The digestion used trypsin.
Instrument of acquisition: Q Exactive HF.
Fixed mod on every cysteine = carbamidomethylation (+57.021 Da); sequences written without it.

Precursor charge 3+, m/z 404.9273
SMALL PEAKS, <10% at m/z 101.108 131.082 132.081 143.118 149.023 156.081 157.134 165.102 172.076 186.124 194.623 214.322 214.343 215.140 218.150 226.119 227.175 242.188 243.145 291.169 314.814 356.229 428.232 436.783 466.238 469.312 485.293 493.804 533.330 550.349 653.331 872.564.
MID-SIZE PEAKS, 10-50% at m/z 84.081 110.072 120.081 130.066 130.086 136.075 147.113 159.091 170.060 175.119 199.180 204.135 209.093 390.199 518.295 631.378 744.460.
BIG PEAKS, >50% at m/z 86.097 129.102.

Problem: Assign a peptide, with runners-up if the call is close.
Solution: LINKLLKADGK
Posterior probability: 99%

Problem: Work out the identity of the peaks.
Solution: [(84.08, "K-NH3 immonium"), (86.10, "L/I immonium"), (101.11, "K immonium"), (129.10, "y1-H2O+"), (130.09, "y1-NH3+"), (147.11, "y1+"), (186.12, "y2-H2O+"), (199.18, "a2+"), (204.14, "y2+"), (227.18, "b2+"), (242.19, "KL internal"), (243.15, "NK internal"), (356.23, "INK internal"), (390.20, "y4+"), (436.78, "y8++"), (469.31, "b4+"), (485.29, "y9-NH3++"), (493.80, "y9++"), (518.30, "y5+"), (550.35, "y10++"), (631.38, "y6+"), (744.46, "y7+"), (872.56, "y8+")]

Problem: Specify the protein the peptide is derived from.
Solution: Calponin-homology (CH) domain-containing protein (DPMN_010357, A0A9D4S1G5), residues 72 to 82.

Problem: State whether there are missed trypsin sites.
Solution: 2 (after K4 and K7).

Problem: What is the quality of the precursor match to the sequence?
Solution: The computed m/z is 404.9273; the error is therefore -0.1 ppm.